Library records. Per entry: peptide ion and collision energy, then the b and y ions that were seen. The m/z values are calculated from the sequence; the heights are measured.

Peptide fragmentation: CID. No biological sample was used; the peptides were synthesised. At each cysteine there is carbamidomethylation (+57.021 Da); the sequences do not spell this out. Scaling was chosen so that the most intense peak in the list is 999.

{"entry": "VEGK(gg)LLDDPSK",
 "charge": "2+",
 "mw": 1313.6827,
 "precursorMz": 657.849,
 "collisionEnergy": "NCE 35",
 "mzs": [229.12, 234.14, 286.14, 331.20, 446.22, 515.28, 528.28, 541.28, 543.79, 561.25, 584.80, 608.31, 641.36, 674.34, 754.45, 787.42, 869.47, 984.50, 1029.56, 1081.55, 1086.58, 1168.58, 1215.62],
 "intensities": [110, 40, 20, 849, 589, 60, 300, 10, 999, 460, 20, 160, 400, 500, 330, 669, 559, 699, 70, 20, 440, 50, 10],
 "ion": ["b2", "y2", "b3", "y3", "y4", "y8^2+", "b4", "b9^2+", "y9^2+", "y5", "b10^2+", "y10^2+", "b5", "y6", "b6", "y7", "b7", "b8", "y8", "b9", "y9", "b10", "y10"]}

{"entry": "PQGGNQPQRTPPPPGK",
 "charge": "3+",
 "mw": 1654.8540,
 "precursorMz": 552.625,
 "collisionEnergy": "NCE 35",
 "mzs": [226.12, 301.19, 398.24, 495.29, 532.77, 537.81, 581.29, 582.26, 592.35, 629.82, 658.86, 678.34, 687.37, 693.39, 715.88, 755.38, 779.91],
 "intensities": [50, 40, 20, 20, 40, 70, 30, 10, 50, 30, 10, 40, 40, 20, 999, 50, 220],
 "ion": ["b2", "y3", "y4", "y5", "b10^2+", "y10^2+", "b11^2+", "b6", "y6", "b12^2+", "y12^2+", "b13^2+", "y13^2+", "y7", "y14^2+", "b15^2+", "y15^2+"]}

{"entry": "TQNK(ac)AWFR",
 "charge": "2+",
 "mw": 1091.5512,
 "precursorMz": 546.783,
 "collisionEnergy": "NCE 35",
 "mzs": [175.12, 230.11, 322.19, 344.16, 432.23, 496.26, 508.27, 514.26, 579.30, 585.30, 749.41, 771.38, 863.45, 918.45],
 "intensities": [40, 230, 260, 20, 40, 70, 300, 180, 340, 110, 150, 90, 999, 60],
 "ion": ["y1", "b2", "y2", "b3", "y6^2+", "y7^2+", "y3", "b4", "y4", "b5", "y5", "b6", "y6", "b7"]}

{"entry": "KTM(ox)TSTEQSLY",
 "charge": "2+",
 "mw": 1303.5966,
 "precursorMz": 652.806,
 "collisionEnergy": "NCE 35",
 "mzs": [295.17, 377.19, 382.20, 462.21, 478.23, 505.73, 510.26, 562.27, 565.27, 639.30, 666.31, 740.35, 795.36, 827.38, 923.41, 928.43, 1010.45, 1075.46, 1123.53],
 "intensities": [102, 38, 64, 26, 77, 128, 77, 999, 64, 51, 51, 38, 154, 26, 205, 38, 218, 13, 218],
 "ion": ["y2", "b3", "y3", "b8^2+", "b4", "b9^2+", "y4", "b10^2+", "b5", "y5", "b6", "y6", "b7", "y7", "b8", "y8", "b9", "y9", "b10"]}

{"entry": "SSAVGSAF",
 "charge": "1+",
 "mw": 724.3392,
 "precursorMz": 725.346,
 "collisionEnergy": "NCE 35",
 "mzs": [237.12, 246.11, 345.18, 381.18, 402.20, 480.25, 489.23, 551.28, 560.27],
 "intensities": [15, 15, 106, 106, 76, 379, 212, 166, 999],
 "ion": ["y2", "b3", "b4", "y4", "b5", "y5", "b6", "y6", "b7"]}

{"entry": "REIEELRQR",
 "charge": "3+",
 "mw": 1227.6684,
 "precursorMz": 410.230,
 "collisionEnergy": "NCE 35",
 "mzs": [175.12, 286.15, 286.68, 303.18, 351.21, 399.24, 463.76, 472.27, 528.28, 536.79, 657.32],
 "intensities": [40, 30, 999, 40, 140, 60, 50, 40, 160, 110, 250],
 "ion": ["y1", "b2", "y4^2+", "y2", "y5^2+", "b3", "b7^2+", "y7^2+", "b4", "y8^2+", "b5"]}

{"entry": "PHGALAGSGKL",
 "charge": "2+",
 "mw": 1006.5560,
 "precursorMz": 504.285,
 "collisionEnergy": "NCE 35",
 "mzs": [235.12, 404.25, 438.74, 455.76, 461.27, 476.26, 532.31, 547.30, 645.39, 691.35, 748.37, 773.45],
 "intensities": [70, 20, 150, 100, 999, 80, 20, 30, 10, 20, 30, 150],
 "ion": ["b2", "y4", "b10^2+", "y10^2+", "y5", "b5", "y6", "b6", "y7", "b8", "b9", "y9"]}

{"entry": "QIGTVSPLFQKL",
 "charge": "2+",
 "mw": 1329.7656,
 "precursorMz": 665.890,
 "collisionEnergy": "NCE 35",
 "mzs": [242.15, 260.20, 299.17, 373.23, 388.26, 400.22, 416.75, 466.28, 499.29, 516.81, 535.32, 545.32, 586.32, 600.34, 601.86, 648.41, 683.37, 745.46, 796.46, 832.49, 931.56, 943.52, 1032.61, 1071.58, 1089.63, 1199.68, 1202.71],
 "intensities": [40, 300, 40, 20, 100, 50, 30, 40, 190, 30, 350, 100, 230, 999, 480, 519, 20, 440, 170, 869, 250, 190, 110, 490, 200, 10, 10],
 "ion": ["b2", "y2", "b3", "y6^2+", "y3", "b4", "y7^2+", "y8^2+", "b5", "y9^2+", "y4", "y10^2+", "b6", "b11^2+", "y11^2+", "y5", "b7", "y6", "b8", "y7", "y8", "b9", "y9", "b10", "y10", "b11", "y11"]}

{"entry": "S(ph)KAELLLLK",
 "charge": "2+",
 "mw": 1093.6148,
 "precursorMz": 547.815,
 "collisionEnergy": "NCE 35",
 "mzs": [260.20, 296.10, 367.14, 373.28, 400.27, 464.32, 474.76, 486.36, 496.18, 599.45, 722.35, 728.49, 799.53, 835.43, 948.52],
 "intensities": [60, 20, 20, 130, 20, 120, 20, 110, 40, 140, 30, 500, 999, 40, 80],
 "ion": ["y2", "b2", "b3", "y3", "y7^2+", "y8^2+", "b8^2+", "y4", "b4", "y5", "b6", "y6", "y7", "b7", "b8"]}

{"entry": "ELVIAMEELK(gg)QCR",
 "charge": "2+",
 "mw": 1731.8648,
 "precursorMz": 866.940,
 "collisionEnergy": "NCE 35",
 "mzs": [335.15, 342.20, 455.29, 463.21, 474.24, 526.32, 538.76, 604.28, 635.84, 639.80, 657.36, 696.34, 699.87, 705.35, 745.88, 779.88, 786.41, 802.42, 818.43, 915.45, 947.47, 1028.53, 1076.52, 1207.56, 1270.67, 1278.59, 1391.68, 1398.73, 1490.75, 1558.76],
 "intensities": [220, 160, 50, 669, 30, 170, 60, 100, 50, 260, 130, 509, 40, 999, 180, 90, 190, 270, 430, 310, 460, 340, 619, 789, 260, 619, 120, 150, 40, 130],
 "ion": ["y2", "b3", "b4", "y3", "y6^2+", "b5", "y7^2+", "y8^2+", "b10^2+", "y9^2+", "b6", "y10^2+", "b11^2+", "y4", "y11^2+", "b12^2+", "b7", "y12^2+", "y5", "b8", "y6", "b9", "y7", "y8", "b10", "y9", "y10", "b11", "y11", "b12"]}

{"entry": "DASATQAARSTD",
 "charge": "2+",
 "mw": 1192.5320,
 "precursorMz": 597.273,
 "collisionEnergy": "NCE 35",
 "mzs": [235.09, 274.10, 322.12, 345.14, 436.71, 446.19, 478.23, 480.23, 504.24, 530.75, 539.76, 549.26, 574.25, 620.30, 645.28, 716.32, 748.36, 849.41, 872.42, 920.44, 959.45, 1060.50],
 "intensities": [100, 40, 240, 40, 280, 40, 639, 60, 200, 939, 40, 879, 200, 480, 380, 360, 100, 80, 999, 40, 300, 40],
 "ion": ["y2", "b3", "y3", "b4", "b9^2+", "b5", "y4", "b10^2+", "y10^2+", "b11^2+", "y11^2+", "y5", "b6", "y6", "b7", "b8", "y7", "y8", "b9", "y9", "b10", "b11"]}

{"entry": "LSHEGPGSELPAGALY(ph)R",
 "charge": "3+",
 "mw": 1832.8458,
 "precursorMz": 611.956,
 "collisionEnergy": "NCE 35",
 "mzs": [414.19, 418.15, 447.70, 467.22, 470.74, 504.24, 531.23, 535.26, 552.77, 588.29, 602.27, 652.32, 659.29, 678.32, 708.86, 730.33, 748.84, 765.35, 817.37, 827.38, 830.37, 894.40, 1007.48],
 "intensities": [999, 50, 50, 20, 70, 450, 80, 50, 60, 190, 130, 70, 200, 10, 60, 90, 10, 10, 10, 490, 20, 90, 330],
 "ion": ["y7^2+", "y2", "b9^2+", "b4", "y8^2+", "b10^2+", "y3", "y9^2+", "b11^2+", "b12^2+", "y4", "b14^2+", "y5", "b7", "b15^2+", "y6", "y14^2+", "b8", "y15^2+", "y7", "b16^2+", "b9", "b10"]}